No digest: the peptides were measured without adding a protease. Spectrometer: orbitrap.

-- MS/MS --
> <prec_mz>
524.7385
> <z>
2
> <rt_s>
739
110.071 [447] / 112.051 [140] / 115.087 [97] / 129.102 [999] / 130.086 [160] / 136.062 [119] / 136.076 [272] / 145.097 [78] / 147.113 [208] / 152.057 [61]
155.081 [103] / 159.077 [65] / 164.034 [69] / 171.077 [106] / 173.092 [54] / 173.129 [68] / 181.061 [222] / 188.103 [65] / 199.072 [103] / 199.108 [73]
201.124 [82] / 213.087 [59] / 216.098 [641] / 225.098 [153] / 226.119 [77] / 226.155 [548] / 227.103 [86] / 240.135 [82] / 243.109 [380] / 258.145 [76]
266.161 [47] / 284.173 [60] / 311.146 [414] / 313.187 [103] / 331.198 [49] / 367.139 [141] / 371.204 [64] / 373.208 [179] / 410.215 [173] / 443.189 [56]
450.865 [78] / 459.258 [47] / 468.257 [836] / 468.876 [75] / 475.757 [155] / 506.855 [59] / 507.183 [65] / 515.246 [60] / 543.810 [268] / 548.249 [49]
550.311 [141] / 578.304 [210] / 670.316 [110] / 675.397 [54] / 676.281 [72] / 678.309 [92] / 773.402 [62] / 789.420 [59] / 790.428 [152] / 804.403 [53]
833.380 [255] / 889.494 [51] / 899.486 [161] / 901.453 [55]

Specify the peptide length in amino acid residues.
Residue count: 9.

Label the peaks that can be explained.
243.109 y2 +SH, 371.204 y3 +K, 468.257 y4 +P, 670.316 y6 +SD, 833.380 y7 +Y, 216.098 b2 +SQ, 225.098 y2-H2O, 226.119 y4-NH3 2+, 199.072 b2-NH3, 188.103 a2, 313.187 internal PKS, 110.071 H immonium, 136.076 Y immonium

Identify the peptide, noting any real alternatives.
SQYSDPKSH
Confidence: 0.99
Lower-ranked matches: -

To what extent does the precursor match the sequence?
A theoretical m/z of 524.7383 puts the error at +0.3 ppm.

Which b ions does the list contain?
b2.

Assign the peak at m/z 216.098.
The signal at m/z 216.098 is annotated b2: the first 2 residues (SQ), charge 1+.